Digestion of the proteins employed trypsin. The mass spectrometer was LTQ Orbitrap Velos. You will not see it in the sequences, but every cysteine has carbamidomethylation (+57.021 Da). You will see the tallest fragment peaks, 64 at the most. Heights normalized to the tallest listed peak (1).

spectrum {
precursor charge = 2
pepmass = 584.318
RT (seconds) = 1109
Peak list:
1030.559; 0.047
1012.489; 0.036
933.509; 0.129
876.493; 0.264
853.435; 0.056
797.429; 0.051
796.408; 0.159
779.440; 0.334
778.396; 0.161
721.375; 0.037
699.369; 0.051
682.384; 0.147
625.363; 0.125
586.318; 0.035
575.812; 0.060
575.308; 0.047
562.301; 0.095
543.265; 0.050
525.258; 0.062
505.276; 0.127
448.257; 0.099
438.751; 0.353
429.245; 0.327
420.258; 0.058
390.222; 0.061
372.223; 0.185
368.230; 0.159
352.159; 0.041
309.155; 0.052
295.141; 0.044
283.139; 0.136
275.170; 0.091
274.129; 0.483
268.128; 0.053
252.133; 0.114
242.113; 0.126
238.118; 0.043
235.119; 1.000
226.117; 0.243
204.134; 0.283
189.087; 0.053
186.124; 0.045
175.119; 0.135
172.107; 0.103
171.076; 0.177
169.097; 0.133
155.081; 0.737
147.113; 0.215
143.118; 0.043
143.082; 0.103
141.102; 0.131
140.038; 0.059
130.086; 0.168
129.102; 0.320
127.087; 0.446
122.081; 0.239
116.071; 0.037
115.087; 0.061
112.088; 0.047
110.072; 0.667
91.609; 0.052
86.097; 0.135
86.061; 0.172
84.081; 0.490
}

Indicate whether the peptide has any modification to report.
The answer is no.

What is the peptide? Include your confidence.
HPGPPGPVGPAGK - 0.99

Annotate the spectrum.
[(84.081, "imm K-NH3"), (110.072, "imm H"), (127.087, "int(PG-CO)"), (129.102, "y1-H2O"), (130.086, "y1-NH3"), (141.102, "int(PA-CO)"), (147.113, "y1"), (155.081, "int(PG)"), (169.097, "int(PA)"), (186.124, "y2-H2O"), (204.134, "y2"), (226.117, "int(GPA)"), (235.119, "b2"), (252.133, "int(PGP)"), (274.129, "b3-H2O"), (275.170, "y3"), (283.139, "int(GPAG)"), (309.155, "int(GPPG)"), (372.223, "y4"), (390.222, "y9++"), (429.245, "y5"), (438.751, "y10++"), (448.257, "int(PPGPV)"), (505.276, "int(PPGPVG)"), (525.258, "b6-H2O"), (543.265, "b6"), (575.308, "p-H2O++"), (575.812, "p-H2O++ iso1"), (625.363, "y7"), (682.384, "y8"), (721.375, "b8-H2O"), (778.396, "b9-H2O"), (779.440, "y9"), (796.408, "b9"), (876.493, "y10"), (933.509, "y11"), (1030.559, "y12")]

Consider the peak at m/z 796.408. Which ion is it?
m/z 796.408 is due to b9, that is, the first 9 residues (HPGPPGPVG), charge 1+.

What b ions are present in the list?
b2, b6 and b9.

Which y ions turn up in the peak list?
y1, y2, y3, y4, y5, y7, y8, y9, y10, y11 and y12.